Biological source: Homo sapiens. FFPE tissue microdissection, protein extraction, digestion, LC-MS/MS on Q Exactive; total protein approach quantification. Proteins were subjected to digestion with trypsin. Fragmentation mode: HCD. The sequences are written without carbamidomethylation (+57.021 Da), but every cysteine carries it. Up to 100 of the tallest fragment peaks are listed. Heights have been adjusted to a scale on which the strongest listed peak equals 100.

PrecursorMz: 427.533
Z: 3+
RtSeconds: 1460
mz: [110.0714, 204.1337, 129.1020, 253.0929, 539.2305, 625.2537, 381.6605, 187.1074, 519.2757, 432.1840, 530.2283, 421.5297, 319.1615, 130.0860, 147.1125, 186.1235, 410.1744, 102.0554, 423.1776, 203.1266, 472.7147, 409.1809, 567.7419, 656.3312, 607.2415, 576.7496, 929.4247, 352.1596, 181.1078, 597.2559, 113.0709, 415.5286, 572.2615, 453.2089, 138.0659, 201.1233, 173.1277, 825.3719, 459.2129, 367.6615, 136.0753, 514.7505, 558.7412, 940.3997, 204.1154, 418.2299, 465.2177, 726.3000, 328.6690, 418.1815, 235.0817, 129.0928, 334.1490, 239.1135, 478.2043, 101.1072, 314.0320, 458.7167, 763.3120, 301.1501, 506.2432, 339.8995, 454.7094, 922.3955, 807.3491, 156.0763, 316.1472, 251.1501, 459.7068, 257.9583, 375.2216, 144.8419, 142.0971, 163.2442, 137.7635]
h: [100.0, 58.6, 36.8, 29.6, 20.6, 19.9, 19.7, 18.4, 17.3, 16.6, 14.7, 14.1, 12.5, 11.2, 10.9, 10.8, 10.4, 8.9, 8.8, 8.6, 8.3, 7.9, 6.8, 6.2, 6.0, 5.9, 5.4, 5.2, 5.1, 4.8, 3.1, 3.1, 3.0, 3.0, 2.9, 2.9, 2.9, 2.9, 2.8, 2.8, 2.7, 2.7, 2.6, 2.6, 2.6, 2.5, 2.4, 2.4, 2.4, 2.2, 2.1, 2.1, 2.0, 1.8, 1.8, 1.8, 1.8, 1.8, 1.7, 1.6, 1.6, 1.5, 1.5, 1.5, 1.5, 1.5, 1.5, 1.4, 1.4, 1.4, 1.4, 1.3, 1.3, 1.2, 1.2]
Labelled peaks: 110.0714 -> imm H, 204.1337 -> y2, 129.1020 -> y1-18, 253.0929 -> b2, 539.2305 -> b10^2+, 625.2537 -> b6, 381.6605 -> b7^2+, 187.1074 -> y2-17, 519.2757 -> y5, 432.1840 -> b8^2+, 530.2283 -> b10-18^2+, 421.5297 -> precursor-18^3+, 319.1615 -> y3, 130.0860 -> y1-17, 147.1125 -> y1, 186.1235 -> y2-18, 102.0554 -> imm E, 423.1776 -> b8-18^2+, 472.7147 -> b9-18^2+, 409.1809 -> b4, 567.7419 -> b11^2+, 656.3312 -> y6, 607.2415 -> b6-18, 929.4247 -> y9, 352.1596 -> b3, 597.2559 -> a6, 572.2615 -> y11^2+, 453.2089 -> int(HTVD), 201.1233 -> int(TV), 173.1277 -> int(TV-28), 514.7505 -> y10^2+, 558.7412 -> b11-18^2+, 418.2299 -> y4, 465.2177 -> y9^2+, 328.6690 -> y6^2+, 235.0817 -> b2-18, 334.1490 -> b3-18, 239.1135 -> int(HT), 478.2043 -> b5-18, 101.1072 -> imm K, 301.1501 -> y3-18, 506.2432 -> y10-17^2+, 316.1472 -> int(TVD)
Shortlist: {"HDVGSEHTVDGK": 0.99}
PTMs: none
Monoisotopic mass: 1279.5793 Da
Explained intensity: 86%
Protein: Carbonic anhydrase 7 (CA7, P43166)
Location: 103-114
Taxon: Homo sapiens